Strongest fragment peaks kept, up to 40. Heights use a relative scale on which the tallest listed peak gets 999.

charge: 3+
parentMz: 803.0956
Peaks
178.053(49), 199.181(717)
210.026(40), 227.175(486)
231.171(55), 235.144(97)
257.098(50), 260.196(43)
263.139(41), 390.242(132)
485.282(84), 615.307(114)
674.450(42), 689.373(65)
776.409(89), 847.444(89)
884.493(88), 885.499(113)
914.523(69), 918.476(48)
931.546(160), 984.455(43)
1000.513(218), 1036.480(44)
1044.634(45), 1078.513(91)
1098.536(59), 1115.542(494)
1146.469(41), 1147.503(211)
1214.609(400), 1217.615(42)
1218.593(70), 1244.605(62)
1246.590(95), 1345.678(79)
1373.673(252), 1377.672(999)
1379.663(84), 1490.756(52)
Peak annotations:
- a2, 199.181
- b2, 227.175
- y8, 931.546
- y8-NH3, 914.523
- b12-H2O, 1244.605
- b11-NH3, 1098.536
- y9, 1044.634
- y2, 260.196
- y6, 674.450
Best hit: LILFEGDGAAQM(ox)TIQELSTILK
ID confidence: 60%

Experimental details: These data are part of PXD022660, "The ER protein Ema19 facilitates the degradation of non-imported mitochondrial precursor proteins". The study covers Chlamydomonas reinhardtii and Saccharomyces cerevisiae. Sample details: material: cell lysate; medium: full medium with 2% glucose; extract: GFP-Trap co-immunoprecipitation, on-bead tryptic digest. The protease used was trypsin. MS/MS acquired on Q Exactive HF. Charge deconvolution was applied to those fragments whose charge was readable.